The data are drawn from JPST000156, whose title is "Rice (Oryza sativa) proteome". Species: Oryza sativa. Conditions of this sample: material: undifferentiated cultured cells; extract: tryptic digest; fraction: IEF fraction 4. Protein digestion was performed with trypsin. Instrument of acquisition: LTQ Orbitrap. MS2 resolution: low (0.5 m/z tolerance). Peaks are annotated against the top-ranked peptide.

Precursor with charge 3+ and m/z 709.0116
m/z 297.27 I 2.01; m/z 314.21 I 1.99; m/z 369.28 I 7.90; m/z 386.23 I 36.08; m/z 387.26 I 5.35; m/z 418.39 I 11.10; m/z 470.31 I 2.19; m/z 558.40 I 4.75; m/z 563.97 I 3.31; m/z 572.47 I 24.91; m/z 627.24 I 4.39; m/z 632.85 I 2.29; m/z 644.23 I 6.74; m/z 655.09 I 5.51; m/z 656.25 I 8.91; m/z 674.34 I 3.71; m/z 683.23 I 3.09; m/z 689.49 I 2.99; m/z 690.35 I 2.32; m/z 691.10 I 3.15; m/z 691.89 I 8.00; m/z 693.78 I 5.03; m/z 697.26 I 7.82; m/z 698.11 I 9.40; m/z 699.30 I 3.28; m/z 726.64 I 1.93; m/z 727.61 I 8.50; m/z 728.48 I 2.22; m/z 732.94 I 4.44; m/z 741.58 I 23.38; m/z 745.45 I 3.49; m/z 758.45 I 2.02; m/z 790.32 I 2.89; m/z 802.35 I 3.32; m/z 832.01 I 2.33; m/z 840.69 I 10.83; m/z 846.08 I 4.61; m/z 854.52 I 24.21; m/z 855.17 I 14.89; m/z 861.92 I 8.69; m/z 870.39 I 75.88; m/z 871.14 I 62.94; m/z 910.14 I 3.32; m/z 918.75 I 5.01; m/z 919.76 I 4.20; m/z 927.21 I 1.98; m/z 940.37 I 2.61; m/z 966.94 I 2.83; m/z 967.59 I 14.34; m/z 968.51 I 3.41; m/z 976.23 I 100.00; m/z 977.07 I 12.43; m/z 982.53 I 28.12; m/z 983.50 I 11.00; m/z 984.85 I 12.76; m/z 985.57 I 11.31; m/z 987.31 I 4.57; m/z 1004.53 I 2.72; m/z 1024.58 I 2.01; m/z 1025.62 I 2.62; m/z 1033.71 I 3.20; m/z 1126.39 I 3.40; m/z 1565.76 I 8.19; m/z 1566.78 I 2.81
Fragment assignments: 418.39 is y(3) +QDR | 644.23 is y(5) +PE | 982.53 is y(9) | 691.10 is y(13)^2+ | 870.39 is y(18)^2+ | 984.85 is y(21)^2+ +GGD | 386.23 is b(4) | 674.34 is b(8) | 745.45 is b(9) +A | 802.35 is b(10) +G | 987.31 is b(12) +GQ | 572.47 is b(13)^2+ +R | 741.58 is b(17)^2+ | 854.52 is b(19)^2+ +PE | 976.23 is b(21)^2+ +QD | 627.24 is y(5)-NH3 | 369.28 is b(4)-NH3 | 656.25 is b(15)^2+ or b(8)-H2O | 861.92 is y(18)-NH3^2+ or y(18)-H2O^2+ | 387.26 is b(4) isotope | 983.50 is y(9) isotope
Interpretation: RGGDGGSSAGGQRPAVAPEQDR (99%)
Modifications: none
Elemental formula: C83H137N33O33
Calculated monoisotopic mass: 2124.0057 Da
Mass error: +3.4 ppm
Share of listed intensity explained: 60%
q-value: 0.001
Taxon: Oryza sativa
Observed mass: 2124.013 Da
Residues the ladder does not order: G2-D4, G5-S8, G11-Q12, P14-A17, P18-E19, Q20-D21